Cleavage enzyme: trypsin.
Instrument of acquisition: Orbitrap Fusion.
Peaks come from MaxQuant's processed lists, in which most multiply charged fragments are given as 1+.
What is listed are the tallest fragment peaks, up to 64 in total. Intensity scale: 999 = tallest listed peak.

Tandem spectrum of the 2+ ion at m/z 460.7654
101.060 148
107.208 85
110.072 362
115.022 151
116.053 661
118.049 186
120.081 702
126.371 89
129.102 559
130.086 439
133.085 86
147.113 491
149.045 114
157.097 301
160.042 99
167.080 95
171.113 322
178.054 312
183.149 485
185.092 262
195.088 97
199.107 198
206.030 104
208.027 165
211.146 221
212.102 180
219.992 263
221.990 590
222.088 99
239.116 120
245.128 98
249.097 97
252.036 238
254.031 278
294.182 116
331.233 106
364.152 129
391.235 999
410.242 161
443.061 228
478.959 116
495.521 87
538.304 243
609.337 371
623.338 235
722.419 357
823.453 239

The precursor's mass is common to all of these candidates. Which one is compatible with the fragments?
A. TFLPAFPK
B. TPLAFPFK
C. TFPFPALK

Final answer: B, TPLAFPFK. b and y ion matches: 3 for A, 8 for B and 3 for C.

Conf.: 99%
Peak annotations: 147.113 -> y1 | 294.182 -> y2 | 391.235 -> y3 | 538.304 -> y4 | 609.337 -> y5 | 722.419 -> y6 | 410.242 -> y7^2 | 199.107 -> b2 | 129.102 -> y1-H2O | 130.086 -> y1-NH3 | 171.113 -> a2 | 120.081 -> immonium F